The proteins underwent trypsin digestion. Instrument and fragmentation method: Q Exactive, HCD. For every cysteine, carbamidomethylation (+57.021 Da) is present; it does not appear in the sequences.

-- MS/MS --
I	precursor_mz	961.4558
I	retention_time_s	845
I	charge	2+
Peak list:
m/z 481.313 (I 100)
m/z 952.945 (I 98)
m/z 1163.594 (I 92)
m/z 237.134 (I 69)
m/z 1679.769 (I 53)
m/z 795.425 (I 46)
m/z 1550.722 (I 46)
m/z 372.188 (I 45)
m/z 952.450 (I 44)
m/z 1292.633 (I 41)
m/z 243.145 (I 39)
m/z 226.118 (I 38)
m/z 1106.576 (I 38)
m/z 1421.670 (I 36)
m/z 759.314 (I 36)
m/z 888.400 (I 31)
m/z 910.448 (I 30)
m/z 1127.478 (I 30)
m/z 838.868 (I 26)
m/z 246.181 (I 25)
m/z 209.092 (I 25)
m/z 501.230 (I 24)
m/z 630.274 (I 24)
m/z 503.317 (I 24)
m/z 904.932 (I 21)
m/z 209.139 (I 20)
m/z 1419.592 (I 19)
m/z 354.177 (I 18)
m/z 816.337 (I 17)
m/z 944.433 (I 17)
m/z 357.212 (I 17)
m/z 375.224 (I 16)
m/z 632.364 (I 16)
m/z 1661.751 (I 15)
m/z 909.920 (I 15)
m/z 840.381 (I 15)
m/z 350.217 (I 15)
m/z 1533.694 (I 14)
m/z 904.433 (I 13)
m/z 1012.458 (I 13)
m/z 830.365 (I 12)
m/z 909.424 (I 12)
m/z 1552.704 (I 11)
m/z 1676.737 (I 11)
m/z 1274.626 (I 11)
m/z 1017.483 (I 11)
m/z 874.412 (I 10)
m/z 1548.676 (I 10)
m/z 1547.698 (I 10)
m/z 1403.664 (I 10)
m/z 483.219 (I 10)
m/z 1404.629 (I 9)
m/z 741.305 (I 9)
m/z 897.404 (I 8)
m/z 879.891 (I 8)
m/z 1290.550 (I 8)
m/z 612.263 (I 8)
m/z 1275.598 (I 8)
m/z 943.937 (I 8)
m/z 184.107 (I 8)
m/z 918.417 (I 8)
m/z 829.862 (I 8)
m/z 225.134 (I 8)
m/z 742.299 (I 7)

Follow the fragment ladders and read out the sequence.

The precursor ion at m/z 961.4558 carries charge 2+, so its neutral mass is 1920.897 Da.

y ions in order from the C-terminus, measured from water plus a proton (19.018):
y2 246.181: +227.163 = possibly K + V (order not shown)
y3 375.224: +129.043 = E
y4 503.317: +128.093 = K
y5 632.364: +129.047 = E
y6 795.425: +163.061 = Y
y7 910.448: +115.023 = D
y9 1106.576: +196.128 = possibly P + V (order not shown)
y10 1163.594: +57.018 = G
y11 1292.633: +129.039 = E
y12 1421.670: +129.037 = E
y13 1550.722: +129.052 = E
y14 1679.769: +129.047 = E
From the end of the y ladder to the whole peptide (MH+): 242.14 = possibly E + L/I, or K + N (order not shown)

From a start of one proton (1.007), the b ions read from the N-terminal end:
b2 243.145: +242.138 = possibly E + L/I, or K + N (order not shown)
b3 372.188: +129.043 = E
b4 501.230: +129.042 = E
b5 630.274: +129.044 = E
b6 759.314: +129.040 = E
b7 816.337: +57.023 = G
b9 1012.458: +196.121 = possibly P + V (order not shown)
b10 1127.478: +115.020 = D
b11 1290.550: +163.072 = Y
b12 1419.592: +129.042 = E
b13 1547.698: +128.106 = K
b14 1676.737: +129.039 = E
End of the b ladder to MH+ - H2O: 227.16 = possibly A + R, or K + V (order not shown)

Reading, N- to C-terminus: <gap 242.138>EEEEG<gap 196.121>DYEKE<gap 227.163> (unresolved stretches are given as masses).

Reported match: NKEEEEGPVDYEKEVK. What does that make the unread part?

Gap 242.138 -> NK (242.138)
Gap 196.121 -> PV (196.121)
Gap 227.163 -> VK (227.163)
Total: 1920.895 Da calculated, 1920.897 Da from the precursor.

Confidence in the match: high, 99%
What each peak is: 952.945 is precursor-NH3 2+; 1163.594 is y10; 1679.769 is y14; 795.425 is y6; 1550.722 is y13; 372.188 is b3; 952.450 is precursor-H2O 2+; 1292.633 is y11; 243.145 is b2; 226.118 is b2-NH3; 1106.576 is y9; 1421.670 is y12; 759.314 is b6; 888.400 is b15 2+; 910.448 is y7; 1127.478 is b10; 838.868 is b14 2+; 246.181 is y2; 501.230 is b4; 630.274 is b5; 503.317 is y4; 904.932 is y15 2+ 13C; 1419.592 is b12; 354.177 is b3-H2O; 816.337 is b7; 357.212 is y3-H2O; 375.224 is y3; 632.364 is y5; 1661.751 is y14-H2O; 840.381 is y14 2+; 1533.694 is y13-NH3; 904.433 is y15 2+; 1012.458 is b9; 830.365 is b14-H2O 2+ 13C; 1676.737 is b14; 1274.626 is y11-H2O; 1547.698 is b13; 1403.664 is y12-H2O; 483.219 is b4-H2O; 741.305 is b6-H2O; 879.891 is b15-NH3 2+; 1290.550 is b11; 612.263 is b5-H2O; 1275.598 is y11-NH3; 829.862 is b14-H2O 2+; 225.134 is b2-H2O